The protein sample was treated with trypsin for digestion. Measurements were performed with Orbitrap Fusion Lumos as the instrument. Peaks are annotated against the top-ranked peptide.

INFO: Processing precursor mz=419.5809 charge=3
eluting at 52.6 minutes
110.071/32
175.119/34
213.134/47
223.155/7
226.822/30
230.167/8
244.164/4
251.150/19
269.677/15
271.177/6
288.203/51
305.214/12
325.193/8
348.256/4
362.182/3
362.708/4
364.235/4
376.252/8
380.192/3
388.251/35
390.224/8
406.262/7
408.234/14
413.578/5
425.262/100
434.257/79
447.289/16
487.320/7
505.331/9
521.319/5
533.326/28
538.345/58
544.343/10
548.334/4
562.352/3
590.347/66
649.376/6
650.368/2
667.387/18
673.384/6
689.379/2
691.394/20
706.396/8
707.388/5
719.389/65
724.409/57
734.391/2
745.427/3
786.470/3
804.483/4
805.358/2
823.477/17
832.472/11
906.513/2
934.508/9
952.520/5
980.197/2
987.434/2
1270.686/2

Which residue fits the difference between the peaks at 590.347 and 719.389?
The observed gap, 129.042, agrees with the residue mass of glutamate (E), 129.043.

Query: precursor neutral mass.
Computed: 1255.721 Da. Method: (m/z − 1.00728) × 3.

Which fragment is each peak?
- y1, 175.12
- y2, 288.20
- y3, 425.26
- y3++, 213.13
- y4, 538.35
- y4++, 269.68
- y5, 667.39
- y6, 724.41
- y6++, 362.71
- y7, 823.48
- b1, 434.26
- b2, 533.33
- b3, 590.35
- b4, 719.39
- b5, 832.47
- y2-NH3, 271.18
- y3-NH3, 408.23
- y4-NH3, 521.32
- y5-H2O, 649.38
- y5-H2O++, 325.19
- y6-H2O, 706.40
- y6-NH3, 707.39
- a1, 406.26
- a2, 505.33
- a3, 562.35
- a4, 691.39
- a5, 804.48
- p-H2O+++, 413.58
- int LH-CO, 223.16
- int LH, 251.15
- int ELH-H2O, 362.18
- int LHL, 364.24
- int ELH, 380.19
- immonium H, 110.07
- intact tag, 305.21

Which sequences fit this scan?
{"(+304.21)-T(+27.99)VGELHLR": 0.90}

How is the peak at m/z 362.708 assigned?
The annotation at m/z 362.708 is y6++, which stands for the last 6 residues (GELHLR), charge 2+.

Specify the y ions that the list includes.
y1, y2, y3, y4, y5, y6 and y7.